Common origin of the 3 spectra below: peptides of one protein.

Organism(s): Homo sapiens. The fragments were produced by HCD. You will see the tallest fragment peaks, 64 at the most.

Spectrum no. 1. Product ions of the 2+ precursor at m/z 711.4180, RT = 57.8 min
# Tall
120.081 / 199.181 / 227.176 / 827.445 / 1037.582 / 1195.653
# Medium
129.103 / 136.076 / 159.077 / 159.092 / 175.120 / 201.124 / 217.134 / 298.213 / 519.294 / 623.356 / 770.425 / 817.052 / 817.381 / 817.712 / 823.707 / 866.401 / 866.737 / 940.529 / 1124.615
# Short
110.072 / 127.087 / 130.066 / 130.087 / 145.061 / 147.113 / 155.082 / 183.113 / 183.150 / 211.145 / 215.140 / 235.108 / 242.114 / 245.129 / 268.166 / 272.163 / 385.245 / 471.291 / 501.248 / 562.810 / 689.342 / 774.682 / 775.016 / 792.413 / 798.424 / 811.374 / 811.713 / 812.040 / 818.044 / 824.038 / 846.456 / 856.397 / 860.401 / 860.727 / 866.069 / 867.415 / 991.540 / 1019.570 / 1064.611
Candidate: ILASPLGFYTALR
ID confidence: confident
Marked peaks: 175.120 = y1, 623.356 = y5, 770.425 = y6, 827.445 = y7, 940.529 = y8, 1037.582 = y9, 519.294 = y9^2, 1124.615 = y10, 562.810 = y10^2, 1195.653 = y11, 227.176 = b2, 298.213 = b3, 385.245 = b4, 1019.570 = y9-18, 199.181 = a2, 159.077 = internal AS, 183.150 = internal PL-28, 211.145 = internal PL, 268.166 = internal PLG, 272.163 = internal LAS, 120.081 = immonium F, 136.076 = immonium Y

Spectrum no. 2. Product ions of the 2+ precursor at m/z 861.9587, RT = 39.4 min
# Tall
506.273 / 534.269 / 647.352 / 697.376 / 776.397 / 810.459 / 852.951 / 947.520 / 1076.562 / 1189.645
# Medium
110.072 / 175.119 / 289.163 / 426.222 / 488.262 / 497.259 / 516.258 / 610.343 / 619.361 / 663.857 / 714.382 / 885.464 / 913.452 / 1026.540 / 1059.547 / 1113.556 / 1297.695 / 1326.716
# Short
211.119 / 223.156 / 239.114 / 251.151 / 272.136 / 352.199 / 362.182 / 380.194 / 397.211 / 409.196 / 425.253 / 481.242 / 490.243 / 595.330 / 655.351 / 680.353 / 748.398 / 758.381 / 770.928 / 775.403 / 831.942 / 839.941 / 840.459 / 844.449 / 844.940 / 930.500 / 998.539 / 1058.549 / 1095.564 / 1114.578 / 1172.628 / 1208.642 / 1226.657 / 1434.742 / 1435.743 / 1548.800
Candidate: [-17.0265]-QALTHLEHLSLAHNR
ID confidence: confident
Marked peaks: 175.119 = y1, 289.163 = y2, 426.222 = y3, 497.259 = y4, 610.343 = y5, 697.376 = y6, 810.459 = y7, 947.520 = y8, 1076.562 = y9, 1189.645 = y10, 595.330 = y10^2, 1326.716 = y11, 663.857 = y11^2, 714.382 = y12^2, 770.928 = y13^2, 397.211 = b4, 534.269 = b5, 647.352 = b6, 776.397 = b7, 913.452 = b8, 1026.540 = b9, 1226.657 = b11, 1297.695 = b12, 1434.742 = b13, 1548.800 = b14, 272.136 = y2-17, 409.196 = y3-17, 680.353 = y6-17, 930.500 = y8-17, 1058.549 = y9-18, 1172.628 = y10-17, 516.258 = b5-18, 758.381 = b7-18, 1095.564 = b10-18, 1208.642 = b11-18, 506.273 = a5, 619.361 = a6, 748.398 = a7, 885.464 = a8, 998.539 = a9, 852.951 = prec-18^2, 211.119 = internal TH-28, 223.156 = internal HL-28, 239.114 = internal TH, 251.151 = internal HL, 352.199 = internal LTH, 362.182 = internal HLE-18, 380.194 = internal HLE, 481.242 = internal THLE, 110.072 = immonium H, 1059.547 = y9-18 13C, 1435.743 = b13 13C

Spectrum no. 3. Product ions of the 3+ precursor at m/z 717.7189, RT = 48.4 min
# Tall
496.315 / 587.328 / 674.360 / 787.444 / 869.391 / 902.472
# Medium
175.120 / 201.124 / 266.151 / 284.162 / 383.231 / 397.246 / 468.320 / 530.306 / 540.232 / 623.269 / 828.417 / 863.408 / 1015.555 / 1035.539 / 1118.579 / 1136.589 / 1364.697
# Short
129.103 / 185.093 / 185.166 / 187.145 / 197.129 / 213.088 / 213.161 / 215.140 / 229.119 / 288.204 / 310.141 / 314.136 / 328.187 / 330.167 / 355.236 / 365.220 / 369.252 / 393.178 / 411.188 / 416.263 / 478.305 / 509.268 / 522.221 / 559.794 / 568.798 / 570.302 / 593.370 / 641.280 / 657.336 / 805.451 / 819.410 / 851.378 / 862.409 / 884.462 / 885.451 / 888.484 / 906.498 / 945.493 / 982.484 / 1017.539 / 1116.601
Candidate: VPSVLPPDTETLDLSGNQLR
ID confidence: confident
Marked peaks: 175.120 = y1, 288.204 = y2, 416.263 = y3, 530.306 = y4, 587.328 = y5, 674.360 = y6, 787.444 = y7, 902.472 = y8, 1015.555 = y9, 1116.601 = y10, 828.417 = y15^2, 197.129 = b2, 284.162 = b3, 383.231 = b4, 496.315 = b5, 593.370 = b6, 805.451 = b8, 906.498 = b9, 1035.539 = b10, 1136.589 = b11, 1364.697 = b13, 570.302 = y5-17, 657.336 = y6-17, 884.462 = y8-18, 885.451 = y8-17, 819.410 = y15-18^2, 266.151 = b3-18, 365.220 = b4-18, 478.305 = b5-18, 888.484 = b9-18, 1017.539 = b10-18, 1118.579 = b11-18, 355.236 = a4, 468.320 = a5, 185.093 = internal PS, 185.166 = internal VL-28, 187.145 = internal TL-28, 201.124 = internal LS, 213.088 = internal PD, 213.161 = internal VL, 215.140 = internal TL, 229.119 = internal LD, 310.141 = internal PPD, 314.136 = internal PDT, 330.167 = internal TLD, 397.246 = internal PSVL, 411.188 = internal PPDT, 540.232 = internal PPDTE, 641.280 = internal PPDTET

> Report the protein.
Transforming growth factor beta activator LRRC32 (LRRC32, Q14392).

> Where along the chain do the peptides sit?
VPSVLPPDTETLDLSGNQLR (43-62), ILASPLGFYTALR (64-76), QALTHLEHLSLAHNR (94-108).

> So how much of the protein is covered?
Coverage: 48 of 662 residues, 7%.